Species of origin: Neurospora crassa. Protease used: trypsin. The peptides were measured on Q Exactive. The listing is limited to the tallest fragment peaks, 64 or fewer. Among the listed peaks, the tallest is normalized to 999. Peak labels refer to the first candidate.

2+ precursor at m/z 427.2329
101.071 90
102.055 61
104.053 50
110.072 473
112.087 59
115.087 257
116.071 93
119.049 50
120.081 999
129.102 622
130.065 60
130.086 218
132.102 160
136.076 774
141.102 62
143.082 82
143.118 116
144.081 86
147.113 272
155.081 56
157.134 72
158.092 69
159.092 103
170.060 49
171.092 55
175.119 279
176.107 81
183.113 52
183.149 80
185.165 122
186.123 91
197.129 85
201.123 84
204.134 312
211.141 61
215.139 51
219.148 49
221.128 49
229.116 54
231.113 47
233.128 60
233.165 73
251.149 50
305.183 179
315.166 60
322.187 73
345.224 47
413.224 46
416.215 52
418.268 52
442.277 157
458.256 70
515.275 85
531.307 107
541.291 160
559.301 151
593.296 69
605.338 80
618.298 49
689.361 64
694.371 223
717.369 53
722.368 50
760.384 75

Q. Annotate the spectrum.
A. 112.087 -> Imm-R-NH3, 120.081 -> Imm-F, 136.076 -> Imm-Y, 158.092 -> y1-NH3, 175.119 -> y1, 221.128 -> a2, 231.113 -> b2-H2O, 345.224 -> y3, 442.277 -> y4, 605.338 -> y5, 689.361 -> y6-NH3

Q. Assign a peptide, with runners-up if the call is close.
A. FTYPGLR, near certain, 98%

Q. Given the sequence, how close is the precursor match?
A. The calculated m/z is 427.2320, so the error is +2.2 ppm.

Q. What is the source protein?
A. Dual specificity phosphatase (NCU08995, U9WH41), residues 29 to 35.